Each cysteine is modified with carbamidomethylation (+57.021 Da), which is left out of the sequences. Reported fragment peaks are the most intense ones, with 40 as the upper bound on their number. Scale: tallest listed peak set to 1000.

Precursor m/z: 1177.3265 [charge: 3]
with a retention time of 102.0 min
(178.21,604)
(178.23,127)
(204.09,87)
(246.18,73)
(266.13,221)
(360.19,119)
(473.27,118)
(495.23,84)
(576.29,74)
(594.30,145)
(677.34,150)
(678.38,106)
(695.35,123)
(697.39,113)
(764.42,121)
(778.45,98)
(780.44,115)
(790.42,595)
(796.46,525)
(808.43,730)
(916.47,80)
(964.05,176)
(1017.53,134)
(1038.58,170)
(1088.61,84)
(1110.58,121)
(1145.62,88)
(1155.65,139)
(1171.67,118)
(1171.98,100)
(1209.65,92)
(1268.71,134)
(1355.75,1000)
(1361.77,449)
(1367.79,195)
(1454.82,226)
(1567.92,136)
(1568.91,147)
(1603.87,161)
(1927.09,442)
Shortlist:
* HQQTVTIPPKSSLSVPYVIVPLKTGQQEVEVK (90%)
Modifications: none | Calculated monoisotopic mass: 3528.9556 Da | Explained intensity: 69% | Backbone bonds with an ion: 14 of 31 | Neutral mass: 3528.958 Da | Order taken from the database: H1-Q2, P8-V15, P16-V18, P21-L22, G25-E30, V31-K32
Fragment assignments:
y2: 246.18
y8: 916.47
y9: 1017.53
y10: 1145.62
y12: 1355.75
y12++: 678.38
y13: 1454.82
y14: 1567.92
y17: 1927.09
y17++: 964.05
y25++: 1361.77
y29++: 1568.91
b2: 266.13
b4: 495.23
b5: 594.30
b6: 695.35
b7: 808.43
b15: 1603.87
b19++: 1038.58
b5-H2O: 576.29
b6-H2O: 677.34
b7-H2O: 790.42
a7: 780.44
internal-VPY: 360.19
internal-PYVI: 473.27

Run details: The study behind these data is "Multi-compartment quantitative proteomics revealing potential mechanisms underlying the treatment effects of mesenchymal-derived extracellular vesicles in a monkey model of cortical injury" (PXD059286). Taxonomy: Macaca mulatta. Sample details: material: depleted plasma; health: cortical injury of primary motor cortex; time: 14 days after injury (before second infusion). Enzymatic digestion was performed using trypsin. Instrument = Orbitrap Fusion Lumos; fragmentation = HCD.